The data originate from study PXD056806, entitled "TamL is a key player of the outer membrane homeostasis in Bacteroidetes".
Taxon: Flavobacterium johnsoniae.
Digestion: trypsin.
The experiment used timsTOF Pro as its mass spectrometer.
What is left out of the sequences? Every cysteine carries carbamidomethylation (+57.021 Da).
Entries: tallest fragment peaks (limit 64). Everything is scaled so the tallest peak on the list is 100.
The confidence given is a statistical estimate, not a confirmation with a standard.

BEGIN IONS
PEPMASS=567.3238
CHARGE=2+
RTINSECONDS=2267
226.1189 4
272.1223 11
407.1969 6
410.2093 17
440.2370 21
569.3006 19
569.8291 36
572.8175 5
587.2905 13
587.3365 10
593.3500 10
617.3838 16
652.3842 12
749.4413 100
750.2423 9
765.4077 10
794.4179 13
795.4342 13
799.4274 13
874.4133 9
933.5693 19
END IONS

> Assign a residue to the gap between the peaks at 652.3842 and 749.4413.
Difference 97.0571, in line with proline (P) (residue mass 97.0528).

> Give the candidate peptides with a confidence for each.
EAAIPVLQHR
Posterior probability: 99%

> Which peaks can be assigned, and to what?
y(3) 440.24, y(5) 652.38, y(6) 749.44, y(8) 933.57, b(3) 272.12

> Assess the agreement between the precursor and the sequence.
From the calculated m/z, 567.3249, an error of -2.0 ppm follows.

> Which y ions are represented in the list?
y3, y5, y6 and y8.